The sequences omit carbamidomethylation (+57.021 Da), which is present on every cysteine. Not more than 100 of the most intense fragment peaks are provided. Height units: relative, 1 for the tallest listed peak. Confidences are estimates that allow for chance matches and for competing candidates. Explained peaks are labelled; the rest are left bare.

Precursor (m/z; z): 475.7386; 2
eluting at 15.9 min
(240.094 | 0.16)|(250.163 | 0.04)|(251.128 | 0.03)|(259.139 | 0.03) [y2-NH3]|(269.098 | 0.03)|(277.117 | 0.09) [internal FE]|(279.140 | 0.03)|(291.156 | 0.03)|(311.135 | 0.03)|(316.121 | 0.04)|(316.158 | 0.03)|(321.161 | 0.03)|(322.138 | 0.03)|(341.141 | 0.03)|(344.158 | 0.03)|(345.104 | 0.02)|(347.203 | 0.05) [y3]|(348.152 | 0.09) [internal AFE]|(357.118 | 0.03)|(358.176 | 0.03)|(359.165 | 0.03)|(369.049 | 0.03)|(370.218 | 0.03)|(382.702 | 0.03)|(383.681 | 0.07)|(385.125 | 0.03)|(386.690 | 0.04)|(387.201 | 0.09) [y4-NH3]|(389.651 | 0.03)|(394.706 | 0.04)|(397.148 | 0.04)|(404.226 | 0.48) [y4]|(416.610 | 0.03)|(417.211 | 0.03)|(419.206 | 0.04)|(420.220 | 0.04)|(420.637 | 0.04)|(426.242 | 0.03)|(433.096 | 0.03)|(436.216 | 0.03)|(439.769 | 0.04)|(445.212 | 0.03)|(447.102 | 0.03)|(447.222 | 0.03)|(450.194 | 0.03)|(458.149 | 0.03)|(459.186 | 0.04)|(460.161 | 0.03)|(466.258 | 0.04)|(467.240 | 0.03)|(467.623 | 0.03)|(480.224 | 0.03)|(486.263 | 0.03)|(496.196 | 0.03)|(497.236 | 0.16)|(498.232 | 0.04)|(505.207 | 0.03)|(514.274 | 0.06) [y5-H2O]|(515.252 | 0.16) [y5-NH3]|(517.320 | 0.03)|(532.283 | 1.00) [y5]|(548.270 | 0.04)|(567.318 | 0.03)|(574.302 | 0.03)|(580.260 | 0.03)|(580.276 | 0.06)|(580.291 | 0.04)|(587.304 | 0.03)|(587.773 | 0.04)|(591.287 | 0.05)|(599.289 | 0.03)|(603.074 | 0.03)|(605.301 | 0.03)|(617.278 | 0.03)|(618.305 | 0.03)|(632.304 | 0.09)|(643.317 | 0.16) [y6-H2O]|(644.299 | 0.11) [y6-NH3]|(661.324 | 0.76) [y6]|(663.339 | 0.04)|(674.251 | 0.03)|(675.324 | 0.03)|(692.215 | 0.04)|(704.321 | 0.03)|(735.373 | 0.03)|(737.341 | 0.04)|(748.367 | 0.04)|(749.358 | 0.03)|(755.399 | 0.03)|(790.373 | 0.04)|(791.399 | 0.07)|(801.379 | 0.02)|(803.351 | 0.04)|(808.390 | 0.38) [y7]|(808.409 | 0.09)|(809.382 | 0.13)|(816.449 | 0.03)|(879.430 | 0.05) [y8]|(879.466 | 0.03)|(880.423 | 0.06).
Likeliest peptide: AAFEQGATR
Posterior probability: 0.99
Modified residues: none; Molecular formula: C40H63N13O14; Calculated monoisotopic mass: 949.4617 Da; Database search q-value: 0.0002; Source protein: Imidazolonepropionase related amidohydrolase (CCNA_02051, A0A0H3C8U8); Residues: 232-240; Precursor neutral mass: 949.463 Da; Stretches of unproven order: A7-R9

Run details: Source organism: Caulobacter vibrioides NA1000. Sample details: strain: NA1000; material: whole cells. The protein sample was treated with trypsin for digestion. Instrument = timsTOF Pro.